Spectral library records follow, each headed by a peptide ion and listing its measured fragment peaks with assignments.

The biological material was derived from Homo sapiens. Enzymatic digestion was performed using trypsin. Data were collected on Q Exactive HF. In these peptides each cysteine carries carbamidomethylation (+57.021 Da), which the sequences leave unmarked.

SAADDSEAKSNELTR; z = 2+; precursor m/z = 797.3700
131.08 64 a2+
146.58 15
159.08 32 b2+
175.12 19 y1+
183.25 19
209.17 18
276.17 23 y2+
300.29 16
302.10 15 internal-ADD
306.02 30
559.50 17
568.30 19
625.30 27 y11++
632.34 19 y5+
710.72 19
719.37 100 y6+
782.65 16
847.46 60 y7+
918.49 77 y8+
1047.54 24 y9+
1134.56 31 y10+
1249.58 18 y11+
1252.42 16
1564.35 17
Chance of being right: 0.99